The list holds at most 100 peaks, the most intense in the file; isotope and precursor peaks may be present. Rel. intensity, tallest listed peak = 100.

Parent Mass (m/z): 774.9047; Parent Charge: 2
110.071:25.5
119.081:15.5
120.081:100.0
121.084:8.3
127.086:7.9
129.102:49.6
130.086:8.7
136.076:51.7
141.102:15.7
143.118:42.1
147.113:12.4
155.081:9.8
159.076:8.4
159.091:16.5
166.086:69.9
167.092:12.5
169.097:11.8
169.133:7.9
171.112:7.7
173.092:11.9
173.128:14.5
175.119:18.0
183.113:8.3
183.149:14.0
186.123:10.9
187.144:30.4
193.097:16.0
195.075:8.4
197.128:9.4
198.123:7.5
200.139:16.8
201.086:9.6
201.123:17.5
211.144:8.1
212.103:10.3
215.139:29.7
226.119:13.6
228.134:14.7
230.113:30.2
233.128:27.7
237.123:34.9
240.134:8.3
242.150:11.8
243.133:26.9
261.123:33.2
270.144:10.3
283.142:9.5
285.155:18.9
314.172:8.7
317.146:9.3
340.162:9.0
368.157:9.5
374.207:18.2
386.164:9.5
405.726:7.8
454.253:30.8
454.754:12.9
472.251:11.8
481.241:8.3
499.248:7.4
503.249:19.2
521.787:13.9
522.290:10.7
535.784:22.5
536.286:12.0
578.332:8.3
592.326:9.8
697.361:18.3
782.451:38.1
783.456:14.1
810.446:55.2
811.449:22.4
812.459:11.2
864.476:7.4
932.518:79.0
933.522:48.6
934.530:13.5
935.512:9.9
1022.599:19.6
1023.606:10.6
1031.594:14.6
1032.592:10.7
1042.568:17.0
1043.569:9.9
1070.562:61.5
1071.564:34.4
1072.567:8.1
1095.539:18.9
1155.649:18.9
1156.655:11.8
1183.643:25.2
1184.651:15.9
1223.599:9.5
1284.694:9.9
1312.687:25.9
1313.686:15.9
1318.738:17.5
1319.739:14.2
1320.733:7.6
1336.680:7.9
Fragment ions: 166.086 (y1 +F) | 237.123 (y2 +A) | 201.123 (b2 +LS) | 472.251 (b4 +DR) | 697.361 (b6 +PQ) | 810.446 (b7 +L) | 405.726 (b7++) | 454.253 (b8++ +P) | 1070.562 (b9 +Y) | 535.784 (b9++) | 1183.643 (b10 +L) | 592.326 (b10++) | 1312.687 (b11 +E) | 183.113 (b2-H2O) | 173.128 (a2) | 782.451 (a7) | 1042.568 (a9) | 1155.649 (a10) | 1284.694 (a11) | 314.172 (int LEA) | 374.207 (int LPY) | 503.249 (int PYLE) | 120.081 (F immonium) | 136.076 (Y immonium) | 121.084 (F immonium isotope) | 454.754 (b8++ isotope) | 536.286 (b9++ isotope) | 783.456 (a7 isotope) | 811.449 (b7 isotope) | 812.459 (b7 2nd isotope) | 1043.569 (a9 isotope) | 1071.564 (b9 isotope) | 1072.567 (b9 2nd isotope) | 1156.655 (a10 isotope) | 1184.651 (b10 isotope) | 1313.686 (b11 isotope)
Best hit: LSDRPQLPYLEAF
How sure: confident
Molecular formula: C72H109N17O21 | Theoretical neutral mass: 1547.7984 Da | Mass error: -2.3 ppm | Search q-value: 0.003 | Precursor neutral mass: 1547.795 Da | Stretches of unproven order: L1-S2, D3-R4, P5-Q6

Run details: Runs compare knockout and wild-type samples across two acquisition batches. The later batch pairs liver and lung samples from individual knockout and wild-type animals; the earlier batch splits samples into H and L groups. Cleaved with trypsin. Precursor fragmentation: HCD.